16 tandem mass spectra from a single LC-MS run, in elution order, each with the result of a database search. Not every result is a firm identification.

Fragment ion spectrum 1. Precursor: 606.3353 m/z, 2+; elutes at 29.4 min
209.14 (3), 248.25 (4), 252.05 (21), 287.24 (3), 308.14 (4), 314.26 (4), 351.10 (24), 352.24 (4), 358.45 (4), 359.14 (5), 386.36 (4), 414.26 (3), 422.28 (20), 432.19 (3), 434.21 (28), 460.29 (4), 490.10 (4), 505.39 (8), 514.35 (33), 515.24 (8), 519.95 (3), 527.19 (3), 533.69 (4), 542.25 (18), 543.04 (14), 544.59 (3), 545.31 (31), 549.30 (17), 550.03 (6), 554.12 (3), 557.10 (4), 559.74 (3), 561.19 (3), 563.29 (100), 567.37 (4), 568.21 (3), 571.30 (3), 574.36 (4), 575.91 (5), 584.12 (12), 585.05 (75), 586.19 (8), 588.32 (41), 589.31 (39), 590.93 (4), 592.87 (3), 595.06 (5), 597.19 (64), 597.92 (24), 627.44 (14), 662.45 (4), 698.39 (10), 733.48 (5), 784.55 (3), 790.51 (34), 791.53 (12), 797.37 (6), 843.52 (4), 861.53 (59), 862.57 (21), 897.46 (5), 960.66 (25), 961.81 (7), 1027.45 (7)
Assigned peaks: precursor-H2O++ at 597.19, y8 at 861.53, y7 at 790.51, y5 at 514.35, y9 at 960.66, b3 at 351.10, b2 at 252.05, y8 isotope at 862.57, b4 at 422.28, y10++ at 549.30, y6 at 627.44, y7 isotope at 791.53, b6 at 698.39, y5 isotope at 515.24, y9 isotope at 961.81, y6++ at 314.26, b5-H2O at 567.37, b3 isotope at 352.24, y8-H2O at 843.52
Potential peptides:
1. [+43.0058]-AHVAYIPRGGK (prob. 85%)
2. another sequence or form (prob. 15%)
Precursor error: -0.9 ppm
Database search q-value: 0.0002

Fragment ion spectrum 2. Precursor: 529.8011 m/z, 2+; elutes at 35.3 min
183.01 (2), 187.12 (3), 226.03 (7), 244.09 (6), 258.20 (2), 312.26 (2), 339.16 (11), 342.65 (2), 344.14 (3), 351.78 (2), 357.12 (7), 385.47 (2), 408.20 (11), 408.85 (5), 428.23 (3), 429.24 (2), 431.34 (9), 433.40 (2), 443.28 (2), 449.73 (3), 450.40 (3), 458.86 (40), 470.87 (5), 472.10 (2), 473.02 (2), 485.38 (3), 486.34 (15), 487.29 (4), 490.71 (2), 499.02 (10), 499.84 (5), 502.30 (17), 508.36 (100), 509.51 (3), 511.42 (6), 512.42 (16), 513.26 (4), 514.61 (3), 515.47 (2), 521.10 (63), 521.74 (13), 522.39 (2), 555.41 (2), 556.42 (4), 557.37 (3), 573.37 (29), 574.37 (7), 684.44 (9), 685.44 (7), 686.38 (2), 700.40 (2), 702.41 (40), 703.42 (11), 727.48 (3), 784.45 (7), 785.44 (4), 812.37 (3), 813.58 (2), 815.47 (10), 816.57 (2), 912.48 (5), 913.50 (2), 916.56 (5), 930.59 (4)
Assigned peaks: precursor-H2O++ at 521.10, y6 at 702.41, y8++ at 458.86, y5 at 573.37, y4 at 502.30, b4 at 486.34, precursor-NH3++ at 521.74, b3-H2O at 339.16, y6 isotope at 703.42, y7++ at 408.20, y7 at 815.47, y6-H2O at 684.44, y3 at 431.34, b7 at 784.45, b3 at 357.12, y5 isotope at 574.37, b2 at 244.09, b8 at 912.48, y8 at 916.56, b4 isotope at 487.29, b7 isotope at 785.44, y5-NH3 at 556.42, y4-NH3 at 485.38, b8 isotope at 913.50, y2-NH3 at 258.20, y7 isotope at 816.57
Potential peptides:
1. [+43.0058]-VTIEAARQK (prob. 90%)
Precursor error: -0.3 ppm
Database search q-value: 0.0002

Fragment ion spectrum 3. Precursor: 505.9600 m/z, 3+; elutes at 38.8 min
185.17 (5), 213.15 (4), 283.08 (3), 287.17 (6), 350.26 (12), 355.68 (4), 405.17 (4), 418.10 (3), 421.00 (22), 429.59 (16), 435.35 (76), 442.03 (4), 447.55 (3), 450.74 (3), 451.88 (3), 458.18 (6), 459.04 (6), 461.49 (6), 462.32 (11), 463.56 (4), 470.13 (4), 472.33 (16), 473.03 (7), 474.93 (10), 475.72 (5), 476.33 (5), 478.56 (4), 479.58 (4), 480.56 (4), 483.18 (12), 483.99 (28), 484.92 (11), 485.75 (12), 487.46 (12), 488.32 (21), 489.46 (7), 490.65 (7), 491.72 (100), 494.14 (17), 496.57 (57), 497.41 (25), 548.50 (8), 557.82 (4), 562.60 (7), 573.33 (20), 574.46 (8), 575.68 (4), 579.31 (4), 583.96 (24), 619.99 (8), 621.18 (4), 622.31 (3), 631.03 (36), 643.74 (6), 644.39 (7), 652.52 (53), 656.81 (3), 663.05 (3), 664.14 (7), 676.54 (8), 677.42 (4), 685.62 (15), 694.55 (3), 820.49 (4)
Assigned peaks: y8++ at 491.72, y11+++ at 435.35, y11++ at 652.52, y10++ at 583.96, y5 at 573.33, b8++ at 472.33, b12++ at 685.62, b3 at 350.26, y9++ at 548.50, y5 isotope at 574.46, y4 at 476.33, a2 at 185.17, b2 at 213.15, y6++ at 355.68
Potential peptides:
1. VIHALTK[+43.0058]HPLTDK (prob. 85%)
2. another sequence or form (prob. 15%)
Precursor error: +0.8 ppm
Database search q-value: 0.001

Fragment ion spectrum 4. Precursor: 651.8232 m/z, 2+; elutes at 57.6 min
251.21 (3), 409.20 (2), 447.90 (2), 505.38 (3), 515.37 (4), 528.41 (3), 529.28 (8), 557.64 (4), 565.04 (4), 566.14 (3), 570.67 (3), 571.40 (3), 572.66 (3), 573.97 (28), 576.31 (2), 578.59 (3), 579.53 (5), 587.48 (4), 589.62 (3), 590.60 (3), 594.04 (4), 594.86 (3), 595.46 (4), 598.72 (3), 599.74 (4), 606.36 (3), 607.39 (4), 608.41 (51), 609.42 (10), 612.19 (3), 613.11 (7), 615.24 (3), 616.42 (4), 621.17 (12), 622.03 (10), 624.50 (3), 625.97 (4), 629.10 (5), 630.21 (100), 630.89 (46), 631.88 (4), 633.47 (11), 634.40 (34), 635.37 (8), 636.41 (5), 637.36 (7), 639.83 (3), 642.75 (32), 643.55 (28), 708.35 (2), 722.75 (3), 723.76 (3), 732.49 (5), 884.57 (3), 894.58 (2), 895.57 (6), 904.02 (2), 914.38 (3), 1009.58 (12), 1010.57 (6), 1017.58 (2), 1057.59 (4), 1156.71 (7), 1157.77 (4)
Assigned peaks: precursor-H2O++ at 642.75, y8++ at 573.97, y7 at 1009.58, b7++ at 529.28, b8 at 1156.71, y6 at 895.57, y7 isotope at 1010.57, y5 at 732.49, y4 at 595.46, b7 at 1057.59, b8 isotope at 1157.77, b4 at 571.40, y7++ at 505.38, b6 at 894.58, b5 at 708.35
Potential peptides:
1. [+43.0058]-LHNYHWYVK (prob. 90%)
Precursor error: +1.0 ppm
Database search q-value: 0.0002

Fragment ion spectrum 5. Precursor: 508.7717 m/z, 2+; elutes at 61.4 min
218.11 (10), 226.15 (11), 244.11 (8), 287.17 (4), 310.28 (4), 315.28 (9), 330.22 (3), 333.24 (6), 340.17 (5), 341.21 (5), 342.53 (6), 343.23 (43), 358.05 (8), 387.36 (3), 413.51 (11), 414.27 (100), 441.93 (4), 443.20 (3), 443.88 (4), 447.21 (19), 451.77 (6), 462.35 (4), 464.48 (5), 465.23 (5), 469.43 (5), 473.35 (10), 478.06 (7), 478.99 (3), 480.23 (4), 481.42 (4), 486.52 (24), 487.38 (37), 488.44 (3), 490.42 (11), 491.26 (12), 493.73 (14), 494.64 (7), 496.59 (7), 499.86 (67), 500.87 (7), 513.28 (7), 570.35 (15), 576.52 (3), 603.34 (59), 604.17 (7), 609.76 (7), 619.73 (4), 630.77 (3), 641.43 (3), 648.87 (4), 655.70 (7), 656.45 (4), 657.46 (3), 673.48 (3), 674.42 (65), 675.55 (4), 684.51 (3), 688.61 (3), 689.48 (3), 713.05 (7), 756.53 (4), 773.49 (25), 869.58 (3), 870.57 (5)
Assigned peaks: b4 at 414.27, precursor-H2O++ at 499.86, y7 at 674.42, y6 at 603.34, b3 at 343.23, y8 at 773.49, y4 at 447.21, b6 at 570.35, b2-H2O at 226.15, y2 at 218.11, a3 at 315.28, b2 at 244.11, b5 at 513.28, y6 isotope at 604.17, y3 at 333.24, b9 at 870.57, y7 isotope at 675.55, b7 at 684.51
Potential peptides:
1. [+43.0058]-SIVAVGNDAK (prob. 90%)
Precursor error: -1.0 ppm
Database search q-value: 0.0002

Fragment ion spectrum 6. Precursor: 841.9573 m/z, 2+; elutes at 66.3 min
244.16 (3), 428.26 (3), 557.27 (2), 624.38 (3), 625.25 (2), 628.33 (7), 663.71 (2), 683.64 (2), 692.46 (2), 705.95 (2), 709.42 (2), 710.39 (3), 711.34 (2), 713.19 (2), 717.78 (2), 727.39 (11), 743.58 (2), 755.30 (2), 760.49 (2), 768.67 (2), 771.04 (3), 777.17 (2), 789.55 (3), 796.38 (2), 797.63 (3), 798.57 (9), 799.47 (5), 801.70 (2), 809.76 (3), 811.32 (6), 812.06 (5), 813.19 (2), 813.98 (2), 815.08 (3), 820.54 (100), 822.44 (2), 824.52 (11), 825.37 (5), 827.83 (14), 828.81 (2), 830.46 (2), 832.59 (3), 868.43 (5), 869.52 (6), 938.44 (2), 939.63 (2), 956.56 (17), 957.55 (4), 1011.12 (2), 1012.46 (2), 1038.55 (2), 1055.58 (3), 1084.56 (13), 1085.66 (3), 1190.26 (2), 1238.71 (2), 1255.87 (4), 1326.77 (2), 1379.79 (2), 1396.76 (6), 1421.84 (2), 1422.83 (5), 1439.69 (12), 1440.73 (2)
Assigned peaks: y10 or b9 at 956.56, y11 at 1084.56, b14 at 1439.69, b6 or y7 at 727.39, y8 at 798.57, y9 at 869.52, b14-NH3 at 1422.83, b8-NH3 at 868.43, y8 isotope at 799.47, y11 isotope at 1085.66, b10 at 1055.58, y2 at 244.16, b10-NH3 at 1038.55, y13++ at 692.46, b14 isotope at 1440.73, b13 at 1326.77
Potential peptides:
1. IGEQK[+43.0058]QSAAVAEAIPK (prob. 80%)
2. [+43.0058]-IGEQKQSAAVAEAIPK (prob. 10%)
Positional isomers that this scan does not fully resolve.

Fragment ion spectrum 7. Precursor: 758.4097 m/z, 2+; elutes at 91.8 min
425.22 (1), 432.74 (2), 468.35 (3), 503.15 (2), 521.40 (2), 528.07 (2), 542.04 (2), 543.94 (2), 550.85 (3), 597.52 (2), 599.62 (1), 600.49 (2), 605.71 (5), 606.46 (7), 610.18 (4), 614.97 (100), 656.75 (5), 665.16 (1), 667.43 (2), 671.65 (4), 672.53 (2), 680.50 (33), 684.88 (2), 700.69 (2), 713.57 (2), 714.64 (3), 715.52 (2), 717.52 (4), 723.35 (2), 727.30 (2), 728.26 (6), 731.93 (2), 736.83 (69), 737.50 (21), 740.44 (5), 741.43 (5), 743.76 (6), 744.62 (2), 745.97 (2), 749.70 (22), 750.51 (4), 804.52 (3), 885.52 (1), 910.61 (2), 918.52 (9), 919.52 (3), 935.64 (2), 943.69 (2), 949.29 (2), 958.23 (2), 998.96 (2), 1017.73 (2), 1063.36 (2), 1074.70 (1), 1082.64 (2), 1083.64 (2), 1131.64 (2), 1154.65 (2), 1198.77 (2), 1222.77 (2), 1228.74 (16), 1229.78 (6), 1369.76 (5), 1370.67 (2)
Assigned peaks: y12++ at 614.97, y13++ at 680.50, precursor-H2O++ at 749.70, y12 at 1228.74, y8 at 918.52, y12 isotope at 1229.78, b13 at 1369.76, y6 at 717.52, y7 at 804.52, y8 isotope at 919.52, y11 at 1131.64, b13 isotope at 1370.67, y9 at 1017.73, y4 at 521.40
Potential peptides:
1. [+43.0058]-LMPGGVNSPVRAFK (prob. 90%)
Precursor error: +1.4 ppm
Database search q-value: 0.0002

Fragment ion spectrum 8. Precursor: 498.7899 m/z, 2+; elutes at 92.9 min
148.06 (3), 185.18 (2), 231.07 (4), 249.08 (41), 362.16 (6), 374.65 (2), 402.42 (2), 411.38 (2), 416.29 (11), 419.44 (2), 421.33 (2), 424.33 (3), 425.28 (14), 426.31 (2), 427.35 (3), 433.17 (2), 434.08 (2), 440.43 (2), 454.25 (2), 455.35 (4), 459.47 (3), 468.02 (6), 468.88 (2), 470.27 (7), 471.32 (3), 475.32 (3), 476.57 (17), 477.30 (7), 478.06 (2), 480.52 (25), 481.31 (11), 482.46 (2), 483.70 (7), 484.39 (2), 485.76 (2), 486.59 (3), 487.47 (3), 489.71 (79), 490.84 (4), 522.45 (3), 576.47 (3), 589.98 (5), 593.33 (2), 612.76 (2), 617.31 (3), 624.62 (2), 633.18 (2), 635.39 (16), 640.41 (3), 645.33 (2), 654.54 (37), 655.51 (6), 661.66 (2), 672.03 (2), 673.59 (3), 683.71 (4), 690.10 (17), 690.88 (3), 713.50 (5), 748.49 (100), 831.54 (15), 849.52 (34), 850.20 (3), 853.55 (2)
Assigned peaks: b6 at 748.49, precursor-H2O++ at 489.71, y2 at 249.08, b7 at 849.52, b5 at 635.39, b7-H2O at 831.54, b7++ at 425.28, b7-H2O++ at 416.29, y3 at 362.16, y6 at 713.50, y2-H2O at 231.07, b5-H2O at 617.31, y1 at 148.06, y5 at 576.47, y4 at 475.32, b4 at 522.45
Potential peptides:
1. [+57.0215]-LIHTLITE (prob. 70%)
2. another sequence or form (prob. 30%)

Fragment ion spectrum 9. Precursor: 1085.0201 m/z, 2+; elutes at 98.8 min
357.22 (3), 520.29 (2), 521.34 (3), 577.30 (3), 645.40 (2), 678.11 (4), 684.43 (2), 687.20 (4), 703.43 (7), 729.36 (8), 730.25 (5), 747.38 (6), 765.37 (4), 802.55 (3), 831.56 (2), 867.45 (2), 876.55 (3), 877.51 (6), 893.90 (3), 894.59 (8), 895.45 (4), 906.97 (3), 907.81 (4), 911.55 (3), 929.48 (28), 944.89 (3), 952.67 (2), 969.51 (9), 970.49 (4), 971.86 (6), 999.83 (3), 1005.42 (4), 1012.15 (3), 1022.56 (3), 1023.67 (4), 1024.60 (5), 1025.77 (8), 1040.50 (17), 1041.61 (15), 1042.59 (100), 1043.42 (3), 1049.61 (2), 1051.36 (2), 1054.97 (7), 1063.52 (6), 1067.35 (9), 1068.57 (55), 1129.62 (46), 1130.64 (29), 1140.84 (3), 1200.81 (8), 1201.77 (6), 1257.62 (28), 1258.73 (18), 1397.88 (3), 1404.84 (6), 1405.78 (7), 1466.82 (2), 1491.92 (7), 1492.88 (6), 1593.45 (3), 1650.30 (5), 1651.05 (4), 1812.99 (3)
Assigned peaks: y10 at 1129.62, y10 isotope at 1130.64, y12 at 1257.62, y12 isotope at 1258.73, b10 at 1040.50, b9 at 969.51, y11 at 1200.81, b8-H2O at 894.59, y14 at 1491.92, y6 at 703.43, y13 isotope at 1405.78, b7-H2O at 747.38, y13 at 1404.84, y14 isotope at 1492.88, y11 isotope at 1201.77, b7 at 765.37, b8-H2O isotope at 895.45, b9 isotope at 970.49, b3 at 357.22, y7 at 802.55, y17 at 1812.99, b10-H2O at 1022.56, y17++ at 906.97, b5 at 577.30, b14 at 1466.82, b4 at 520.29
Potential peptides:
1. [+57.0215]-VAEYGTSFGAPTEVENELAK (prob. 65%)
2. VAE[+57.0215]YGTSFGAPTEVENELAK (prob. 5%)
3. another sequence or form (prob. 30%)
Positional isomers that this scan does not fully resolve.

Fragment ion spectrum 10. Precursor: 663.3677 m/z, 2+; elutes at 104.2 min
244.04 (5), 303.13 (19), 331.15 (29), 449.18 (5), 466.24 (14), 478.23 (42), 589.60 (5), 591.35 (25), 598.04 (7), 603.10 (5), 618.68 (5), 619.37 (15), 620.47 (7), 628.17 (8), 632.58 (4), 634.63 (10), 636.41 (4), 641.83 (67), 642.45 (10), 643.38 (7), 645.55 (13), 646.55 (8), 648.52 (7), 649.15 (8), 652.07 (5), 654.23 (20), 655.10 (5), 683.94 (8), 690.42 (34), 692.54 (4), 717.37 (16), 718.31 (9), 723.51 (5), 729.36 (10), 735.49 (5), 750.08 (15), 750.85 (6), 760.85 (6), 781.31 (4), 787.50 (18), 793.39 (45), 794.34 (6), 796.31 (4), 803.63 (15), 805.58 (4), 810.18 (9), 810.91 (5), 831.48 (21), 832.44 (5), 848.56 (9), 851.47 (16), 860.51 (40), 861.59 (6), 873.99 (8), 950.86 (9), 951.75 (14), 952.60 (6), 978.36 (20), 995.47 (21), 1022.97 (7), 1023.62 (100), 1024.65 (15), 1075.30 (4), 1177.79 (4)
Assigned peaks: y9 at 1023.62, y4 at 478.23, y8 at 860.51, y6 at 690.42, y3 at 331.15, y5 at 591.35, b7-NH3 at 831.48, b8 at 995.47, precursor-H2O++ at 654.23, b2 at 303.13, b6-H2O at 717.37, y7 at 803.63, b5-NH3 at 619.37, y9 isotope at 1024.65, b3 at 466.24, b7 at 848.56, y10++ at 598.04, b5-NH3 isotope at 620.47, y8 isotope at 861.59, b6 at 735.49, b7-NH3 isotope at 832.44, b3-NH3 at 449.18, b5 at 636.41
Potential peptides:
1. MK[+43.0058]YGIVLFPSK (prob. 90%)
Precursor error: -0.4 ppm

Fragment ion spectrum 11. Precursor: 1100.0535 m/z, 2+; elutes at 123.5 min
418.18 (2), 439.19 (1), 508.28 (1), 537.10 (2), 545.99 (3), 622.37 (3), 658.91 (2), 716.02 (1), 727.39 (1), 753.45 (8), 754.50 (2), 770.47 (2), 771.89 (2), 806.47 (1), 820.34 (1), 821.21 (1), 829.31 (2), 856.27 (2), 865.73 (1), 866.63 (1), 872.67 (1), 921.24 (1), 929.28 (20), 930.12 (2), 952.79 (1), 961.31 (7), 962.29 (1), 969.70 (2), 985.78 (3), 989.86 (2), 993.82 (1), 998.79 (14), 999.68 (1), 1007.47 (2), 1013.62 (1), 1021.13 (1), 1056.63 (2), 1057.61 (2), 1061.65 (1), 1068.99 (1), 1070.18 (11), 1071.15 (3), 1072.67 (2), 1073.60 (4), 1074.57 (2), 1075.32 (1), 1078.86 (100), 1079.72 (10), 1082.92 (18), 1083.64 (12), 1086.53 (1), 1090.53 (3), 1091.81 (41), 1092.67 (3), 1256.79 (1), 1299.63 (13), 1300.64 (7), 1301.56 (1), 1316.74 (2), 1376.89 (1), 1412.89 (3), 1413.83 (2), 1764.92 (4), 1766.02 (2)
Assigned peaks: y15++ at 929.28, y10-NH3 at 1299.63, b7-NH3 at 753.45, y10-NH3 isotope at 1300.64, y8-NH3 at 1073.60, b15-NH3 at 1764.92, y8 at 1090.53, y11-NH3 at 1412.89, y8-H2O at 1072.67, y10 at 1316.74, b15-NH3 isotope at 1766.02, b7 at 770.47, y8-NH3 isotope at 1074.57, y3 at 418.18, y12++ at 771.89, y11-NH3 isotope at 1413.83, b7-NH3 isotope at 754.50
Potential peptides:
1. [+43.0058]-GIEISNLLPEQRMQERGW (prob. 55%)
2. another sequence or form (prob. 45%)

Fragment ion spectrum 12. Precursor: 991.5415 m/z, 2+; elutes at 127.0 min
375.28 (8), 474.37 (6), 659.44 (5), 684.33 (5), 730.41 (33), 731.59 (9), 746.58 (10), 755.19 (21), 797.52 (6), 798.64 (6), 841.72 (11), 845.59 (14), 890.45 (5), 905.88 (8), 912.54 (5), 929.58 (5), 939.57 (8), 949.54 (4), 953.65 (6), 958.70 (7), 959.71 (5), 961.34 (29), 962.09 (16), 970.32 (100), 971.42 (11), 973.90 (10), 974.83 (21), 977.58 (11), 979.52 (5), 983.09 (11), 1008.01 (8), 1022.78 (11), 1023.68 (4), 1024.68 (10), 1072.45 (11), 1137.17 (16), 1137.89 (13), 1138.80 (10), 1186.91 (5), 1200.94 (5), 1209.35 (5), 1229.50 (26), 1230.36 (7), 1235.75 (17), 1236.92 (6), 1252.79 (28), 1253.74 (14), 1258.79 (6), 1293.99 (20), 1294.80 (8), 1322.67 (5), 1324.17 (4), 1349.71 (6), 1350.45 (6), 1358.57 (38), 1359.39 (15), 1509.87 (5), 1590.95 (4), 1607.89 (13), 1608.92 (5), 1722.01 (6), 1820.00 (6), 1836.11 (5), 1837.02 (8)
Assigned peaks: y7 at 730.41, b10 at 1252.79, b13++ at 755.19, b10-NH3 at 1235.75, y8 at 845.59, b10 isotope at 1253.74, b9 at 1137.89, b14 at 1607.89, y15++ at 841.72, b8 at 1024.68, b9 isotope at 1138.80, y7 isotope at 731.59, y3 at 375.28, y9 at 958.70, y4 at 474.37, b10-NH3 isotope at 1236.92, b6 at 797.52, b14 isotope at 1608.92, y6 at 659.44, y9 isotope at 959.71, b5 at 684.33, b16 at 1836.11, b14-NH3 at 1590.95
Potential peptides:
1. [+43.0058]-QENRLLNIIDANAVLDK (prob. 85%)
2. another sequence or form (prob. 15%)
Precursor error: +4.6 ppm
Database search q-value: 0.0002

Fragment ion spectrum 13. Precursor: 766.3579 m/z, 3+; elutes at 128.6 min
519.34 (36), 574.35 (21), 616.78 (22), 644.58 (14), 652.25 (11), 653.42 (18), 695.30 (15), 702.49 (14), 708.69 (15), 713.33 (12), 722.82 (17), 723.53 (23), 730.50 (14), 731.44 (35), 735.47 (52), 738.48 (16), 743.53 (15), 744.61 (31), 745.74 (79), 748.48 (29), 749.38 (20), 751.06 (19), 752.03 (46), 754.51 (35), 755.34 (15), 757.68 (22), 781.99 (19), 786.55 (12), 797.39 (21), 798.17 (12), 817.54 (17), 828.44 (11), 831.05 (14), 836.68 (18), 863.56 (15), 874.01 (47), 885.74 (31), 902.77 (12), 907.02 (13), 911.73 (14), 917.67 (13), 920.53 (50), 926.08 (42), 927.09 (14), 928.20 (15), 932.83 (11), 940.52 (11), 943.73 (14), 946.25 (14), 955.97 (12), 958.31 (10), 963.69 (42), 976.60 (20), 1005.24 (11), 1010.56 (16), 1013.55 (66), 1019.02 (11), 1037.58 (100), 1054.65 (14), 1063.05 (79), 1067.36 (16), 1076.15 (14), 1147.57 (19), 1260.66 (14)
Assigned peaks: y8 at 1037.58, y17++ at 1063.05, y16++ at 1013.55, b6 at 735.47, y14++ at 920.53, b12-H2O++ at 752.03, y8++ at 519.34, b9++ at 574.35, y12++ at 781.99, b9 at 1147.57, b13++ at 817.54, b16++ or b8 at 1010.56, y11++ at 708.69, y13++ at 863.56, b10 at 1260.66, y10++ at 644.58, b17++ at 1076.15, b15++ at 946.25, y15++ at 955.97, y7 at 940.52
Potential peptides:
1. [+43.0058]-EVDANYFQHIPYLEQEMK (prob. 90%)
Precursor error: +2.1 ppm
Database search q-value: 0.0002

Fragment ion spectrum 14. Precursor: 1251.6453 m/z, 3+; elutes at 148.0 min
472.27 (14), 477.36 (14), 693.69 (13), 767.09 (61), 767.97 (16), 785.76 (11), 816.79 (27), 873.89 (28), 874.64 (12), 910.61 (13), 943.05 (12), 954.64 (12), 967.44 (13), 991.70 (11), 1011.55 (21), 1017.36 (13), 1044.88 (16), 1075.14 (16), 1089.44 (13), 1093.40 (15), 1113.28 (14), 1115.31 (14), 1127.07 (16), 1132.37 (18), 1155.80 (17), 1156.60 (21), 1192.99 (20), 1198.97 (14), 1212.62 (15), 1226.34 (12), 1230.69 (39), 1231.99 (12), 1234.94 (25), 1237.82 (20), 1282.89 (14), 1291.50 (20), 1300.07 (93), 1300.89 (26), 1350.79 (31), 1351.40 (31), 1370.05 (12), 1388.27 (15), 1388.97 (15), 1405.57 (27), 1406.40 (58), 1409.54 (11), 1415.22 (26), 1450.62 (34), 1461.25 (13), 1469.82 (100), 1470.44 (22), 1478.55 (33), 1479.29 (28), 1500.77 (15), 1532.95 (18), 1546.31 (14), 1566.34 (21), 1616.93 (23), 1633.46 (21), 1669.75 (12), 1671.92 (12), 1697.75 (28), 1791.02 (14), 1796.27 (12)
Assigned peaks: y23++ at 1300.07, y13++ at 767.09, b26-H2O++ at 1450.62, y27++ at 1478.55, y13 at 1532.95, b4 at 472.27, y18++ at 1017.36
Potential peptides:
1. [+43.0058]-VTVEYYGAQTPLNQLSSINVPEARMLVITPYDK (prob. 35%)
2. another sequence or form (prob. 65%)

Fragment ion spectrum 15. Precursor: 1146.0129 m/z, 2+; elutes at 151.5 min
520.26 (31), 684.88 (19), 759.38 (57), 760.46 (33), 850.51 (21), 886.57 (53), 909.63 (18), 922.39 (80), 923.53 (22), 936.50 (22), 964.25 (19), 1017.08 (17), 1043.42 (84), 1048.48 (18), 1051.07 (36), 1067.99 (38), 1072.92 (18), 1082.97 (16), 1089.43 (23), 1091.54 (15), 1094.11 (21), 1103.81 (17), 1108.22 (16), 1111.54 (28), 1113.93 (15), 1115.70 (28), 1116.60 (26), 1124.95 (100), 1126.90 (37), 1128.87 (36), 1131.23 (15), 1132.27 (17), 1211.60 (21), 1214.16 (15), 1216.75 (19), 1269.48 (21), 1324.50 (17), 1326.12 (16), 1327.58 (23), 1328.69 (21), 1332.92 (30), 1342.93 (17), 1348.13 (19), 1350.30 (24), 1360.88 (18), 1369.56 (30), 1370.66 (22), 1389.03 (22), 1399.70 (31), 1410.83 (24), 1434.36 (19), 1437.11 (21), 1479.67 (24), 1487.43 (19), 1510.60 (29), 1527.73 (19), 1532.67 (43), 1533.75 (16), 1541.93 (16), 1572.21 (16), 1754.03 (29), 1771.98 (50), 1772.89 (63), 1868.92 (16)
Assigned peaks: y17++ at 1043.42, y7 at 922.39, y14 isotope at 1772.89, y6 at 759.38, y14++ at 886.57, y14 at 1771.98, b12 at 1532.67, y6 isotope at 760.46, b4 at 520.26, b11 at 1369.56, y12-NH3 at 1510.60, b9 at 1111.54, y10 at 1327.58, a8 at 936.50, b11 isotope at 1370.66, y7 isotope at 923.53, y10 isotope at 1328.69, y12 at 1527.73, b12 isotope at 1533.75
Potential peptides:
1. [+43.0058]-YELAPFEAFEEYPEWEAK (prob. 35%)
2. another sequence or form (prob. 65%)

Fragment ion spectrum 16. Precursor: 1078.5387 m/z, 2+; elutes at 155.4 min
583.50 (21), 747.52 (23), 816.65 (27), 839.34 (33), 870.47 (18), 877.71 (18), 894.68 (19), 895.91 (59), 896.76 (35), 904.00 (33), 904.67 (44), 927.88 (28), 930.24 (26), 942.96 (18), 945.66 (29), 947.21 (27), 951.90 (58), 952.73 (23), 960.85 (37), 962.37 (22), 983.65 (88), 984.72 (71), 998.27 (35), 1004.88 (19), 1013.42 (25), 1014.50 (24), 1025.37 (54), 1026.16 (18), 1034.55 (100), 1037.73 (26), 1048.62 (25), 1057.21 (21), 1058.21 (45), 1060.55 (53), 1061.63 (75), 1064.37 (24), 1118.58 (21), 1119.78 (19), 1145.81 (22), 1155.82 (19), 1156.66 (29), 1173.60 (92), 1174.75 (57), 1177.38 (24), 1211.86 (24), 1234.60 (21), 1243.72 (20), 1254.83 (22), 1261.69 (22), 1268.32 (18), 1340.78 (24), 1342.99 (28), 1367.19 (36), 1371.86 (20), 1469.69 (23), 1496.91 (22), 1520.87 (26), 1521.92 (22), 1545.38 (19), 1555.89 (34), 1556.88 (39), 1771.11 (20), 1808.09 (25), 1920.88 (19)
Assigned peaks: b11 at 1173.60, y8 at 983.65, y8 isotope at 984.72, b11 isotope at 1174.75, b10 at 1060.55, y13 isotope at 1556.88, b17++ at 960.85, y13 at 1555.89, b16++ at 904.00, b9 at 945.66, b11-NH3 at 1156.66, b8 at 816.65, b14 at 1520.87, y10 at 1211.86, y11 at 1340.78, b14 isotope at 1521.92, b6-H2O at 583.50, b12-NH3 at 1243.72
Potential peptides:
1. TADVTLSQEDISFIDK[+43.0058]LFA (prob. 85%)
2. another sequence or form (prob. 15%)
Precursor error: -2.6 ppm
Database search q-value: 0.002

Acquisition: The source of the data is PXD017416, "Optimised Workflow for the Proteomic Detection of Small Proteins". The sample originates from Bacillus subtilis subsp. subtilis str. 168. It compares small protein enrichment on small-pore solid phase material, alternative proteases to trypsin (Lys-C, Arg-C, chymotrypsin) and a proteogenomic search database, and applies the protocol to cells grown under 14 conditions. Recorded for this sample: strain: 168 trp+; material: cells; extract: Lys-C digest; method: LTQ Orbitrap Elite, CID. Protease: trypsin. Acquired with CID fragmentation. MS2 resolution: low (0.5 m/z tolerance).